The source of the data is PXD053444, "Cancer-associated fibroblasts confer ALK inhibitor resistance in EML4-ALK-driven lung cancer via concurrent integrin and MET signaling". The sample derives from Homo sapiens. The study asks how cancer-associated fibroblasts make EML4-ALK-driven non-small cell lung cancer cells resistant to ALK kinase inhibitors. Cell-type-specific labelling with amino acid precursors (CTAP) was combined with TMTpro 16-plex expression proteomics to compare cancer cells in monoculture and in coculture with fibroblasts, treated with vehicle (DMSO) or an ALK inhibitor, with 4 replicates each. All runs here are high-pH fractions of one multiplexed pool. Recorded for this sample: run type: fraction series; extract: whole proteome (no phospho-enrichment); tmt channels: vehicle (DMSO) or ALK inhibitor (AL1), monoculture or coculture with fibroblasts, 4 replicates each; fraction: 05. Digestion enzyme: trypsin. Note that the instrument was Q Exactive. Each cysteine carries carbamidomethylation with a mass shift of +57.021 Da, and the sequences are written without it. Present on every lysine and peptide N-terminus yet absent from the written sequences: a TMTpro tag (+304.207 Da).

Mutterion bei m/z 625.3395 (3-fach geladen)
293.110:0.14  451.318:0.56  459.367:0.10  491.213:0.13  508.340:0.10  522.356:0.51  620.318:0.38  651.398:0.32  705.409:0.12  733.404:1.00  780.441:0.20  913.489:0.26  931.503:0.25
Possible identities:
- GEELPTYEEAK, 0.99
Mods: only the fixed ones
Calculated mass: 1872.9966 Da
Protein: Angiomotin-like protein 2 (AMOTL2, Q9Y2J4)
Position in protein: 101-111
Identified fragments:
451.318,y1
522.356,y2
651.398,y3
780.441,y4
620.318,b3
733.404,b4
931.503,b6
913.489,b6-H2O
705.409,a4
293.110,YE internal
491.213,PTYE internal